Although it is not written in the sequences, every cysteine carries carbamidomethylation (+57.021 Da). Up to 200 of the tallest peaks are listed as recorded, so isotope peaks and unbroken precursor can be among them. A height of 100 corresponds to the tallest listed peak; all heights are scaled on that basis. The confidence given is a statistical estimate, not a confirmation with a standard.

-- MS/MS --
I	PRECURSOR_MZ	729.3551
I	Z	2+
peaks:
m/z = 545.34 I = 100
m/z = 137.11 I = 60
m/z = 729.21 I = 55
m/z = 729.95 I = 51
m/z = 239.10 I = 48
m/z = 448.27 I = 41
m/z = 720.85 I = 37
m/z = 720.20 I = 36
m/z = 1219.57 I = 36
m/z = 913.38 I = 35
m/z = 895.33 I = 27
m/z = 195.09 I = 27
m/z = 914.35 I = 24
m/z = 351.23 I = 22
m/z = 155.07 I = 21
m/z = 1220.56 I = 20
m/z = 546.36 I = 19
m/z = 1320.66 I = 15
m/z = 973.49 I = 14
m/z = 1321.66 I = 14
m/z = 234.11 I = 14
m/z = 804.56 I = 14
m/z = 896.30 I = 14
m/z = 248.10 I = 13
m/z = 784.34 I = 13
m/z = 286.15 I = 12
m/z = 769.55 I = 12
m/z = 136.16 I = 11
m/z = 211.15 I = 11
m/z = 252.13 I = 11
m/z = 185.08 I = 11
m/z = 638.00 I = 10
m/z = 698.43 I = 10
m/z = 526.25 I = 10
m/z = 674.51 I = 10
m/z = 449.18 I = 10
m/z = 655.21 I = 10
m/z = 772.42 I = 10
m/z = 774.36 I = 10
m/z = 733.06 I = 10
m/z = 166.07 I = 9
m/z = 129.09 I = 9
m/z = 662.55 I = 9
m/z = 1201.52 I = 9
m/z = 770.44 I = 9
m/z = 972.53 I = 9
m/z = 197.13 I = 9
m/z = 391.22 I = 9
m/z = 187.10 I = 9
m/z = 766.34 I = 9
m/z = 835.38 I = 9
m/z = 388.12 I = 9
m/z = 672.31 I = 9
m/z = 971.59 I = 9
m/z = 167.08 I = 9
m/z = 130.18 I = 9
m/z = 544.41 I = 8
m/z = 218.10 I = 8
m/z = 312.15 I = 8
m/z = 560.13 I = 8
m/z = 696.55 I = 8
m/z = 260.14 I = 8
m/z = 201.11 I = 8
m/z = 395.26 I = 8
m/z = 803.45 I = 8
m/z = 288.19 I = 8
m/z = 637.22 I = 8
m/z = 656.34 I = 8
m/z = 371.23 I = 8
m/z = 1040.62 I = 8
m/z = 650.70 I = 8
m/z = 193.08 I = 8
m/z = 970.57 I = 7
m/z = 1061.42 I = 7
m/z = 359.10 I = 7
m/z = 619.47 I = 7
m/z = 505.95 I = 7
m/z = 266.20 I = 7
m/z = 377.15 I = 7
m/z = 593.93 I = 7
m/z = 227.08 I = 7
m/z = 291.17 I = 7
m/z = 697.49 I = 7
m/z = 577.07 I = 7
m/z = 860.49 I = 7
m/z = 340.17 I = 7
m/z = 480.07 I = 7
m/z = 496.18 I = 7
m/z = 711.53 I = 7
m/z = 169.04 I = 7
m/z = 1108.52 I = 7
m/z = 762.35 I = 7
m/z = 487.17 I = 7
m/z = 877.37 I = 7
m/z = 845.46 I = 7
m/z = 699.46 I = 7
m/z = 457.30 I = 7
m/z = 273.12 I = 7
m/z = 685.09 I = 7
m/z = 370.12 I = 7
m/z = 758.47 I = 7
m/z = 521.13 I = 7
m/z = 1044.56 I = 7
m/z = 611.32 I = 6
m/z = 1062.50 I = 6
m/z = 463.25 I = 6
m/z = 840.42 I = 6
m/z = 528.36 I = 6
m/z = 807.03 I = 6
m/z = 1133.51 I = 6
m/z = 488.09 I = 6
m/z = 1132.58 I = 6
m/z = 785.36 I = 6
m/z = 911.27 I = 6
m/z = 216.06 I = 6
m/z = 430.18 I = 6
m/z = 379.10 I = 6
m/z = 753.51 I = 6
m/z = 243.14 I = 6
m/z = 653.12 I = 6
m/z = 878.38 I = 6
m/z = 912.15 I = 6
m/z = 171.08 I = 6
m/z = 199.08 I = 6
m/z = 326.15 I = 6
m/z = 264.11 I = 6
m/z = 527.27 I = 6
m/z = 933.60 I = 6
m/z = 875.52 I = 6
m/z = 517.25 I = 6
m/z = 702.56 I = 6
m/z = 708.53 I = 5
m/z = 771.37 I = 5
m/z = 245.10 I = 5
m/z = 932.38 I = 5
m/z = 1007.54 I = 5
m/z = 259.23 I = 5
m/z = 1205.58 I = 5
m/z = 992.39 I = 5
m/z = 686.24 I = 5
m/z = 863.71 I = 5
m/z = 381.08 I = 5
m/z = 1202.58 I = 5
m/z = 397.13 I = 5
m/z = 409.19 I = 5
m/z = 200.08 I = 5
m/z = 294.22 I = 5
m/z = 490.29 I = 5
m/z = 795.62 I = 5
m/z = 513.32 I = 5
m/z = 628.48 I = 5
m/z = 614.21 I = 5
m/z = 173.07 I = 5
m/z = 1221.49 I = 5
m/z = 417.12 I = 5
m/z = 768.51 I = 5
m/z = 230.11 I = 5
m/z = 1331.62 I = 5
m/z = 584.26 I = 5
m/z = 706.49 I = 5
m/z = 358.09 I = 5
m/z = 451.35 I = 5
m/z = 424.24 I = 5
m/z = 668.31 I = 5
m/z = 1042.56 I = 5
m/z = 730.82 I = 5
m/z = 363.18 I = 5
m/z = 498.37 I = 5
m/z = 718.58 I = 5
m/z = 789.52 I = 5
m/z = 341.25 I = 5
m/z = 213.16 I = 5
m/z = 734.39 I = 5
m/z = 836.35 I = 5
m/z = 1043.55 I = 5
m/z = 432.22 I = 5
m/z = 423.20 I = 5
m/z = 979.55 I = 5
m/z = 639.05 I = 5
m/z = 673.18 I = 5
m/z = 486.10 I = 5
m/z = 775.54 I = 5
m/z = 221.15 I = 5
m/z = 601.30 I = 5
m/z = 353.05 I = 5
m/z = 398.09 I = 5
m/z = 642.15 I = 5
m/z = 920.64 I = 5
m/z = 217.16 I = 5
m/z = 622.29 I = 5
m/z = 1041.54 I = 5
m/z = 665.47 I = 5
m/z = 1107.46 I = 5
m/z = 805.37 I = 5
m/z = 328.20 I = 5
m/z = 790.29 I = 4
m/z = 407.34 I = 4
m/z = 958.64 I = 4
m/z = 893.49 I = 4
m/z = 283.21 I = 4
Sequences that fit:
1. HTSAEEEEPPPVK[Label:13C(6)15N(2)] [99%]
Molecular formula: C56[13C]6H96N14[15N]2O24; Monoisotopic mass: 1456.6925 Da; Protein: Histone-lysine N-methyltransferase NSD3 (NSD3, Q9BZ95); Residues: 455-467; Taxon: Homo sapiens; Observed mass: 1456.696 Da
Assignments: y1-H2O+ 137.11, y1+ 155.07, a2+ 211.15, b2-H2O+ 221.15, b2+ 239.10, b3+ 326.15, y3+ 351.23, b4+ 397.13, y4+ 448.27, y4+ M+1 449.18, b5+ 526.25, y5-NH3+ 528.36, y5+ 545.34, y5+ M+1 546.36, b6-H2O+ 637.22, b6+ 655.21, y6+ 674.51, precursor-H2O++ 720.20, b7-H2O+ 766.34, b7+ 784.34, y7+ 803.45, b8-H2O+ 895.33, b8-H2O+ M+1 896.30, b8+ 913.38, b8+ M+1 914.35, b9-H2O+ 992.39, b10+ 1107.46, y10+ 1132.58, y11-H2O+ 1201.52, y11+ 1219.57, y11+ M+1 1220.56, y12+ 1320.66, y12+ M+1 1321.66

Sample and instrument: Taxonomy: Homo sapiens. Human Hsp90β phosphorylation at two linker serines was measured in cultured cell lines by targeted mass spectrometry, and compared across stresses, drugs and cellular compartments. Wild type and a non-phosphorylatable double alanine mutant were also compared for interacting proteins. The instrument in this experiment was Orbitrap Fusion. Low-resolution MS/MS; allow 0.5 m/z on fragment masses.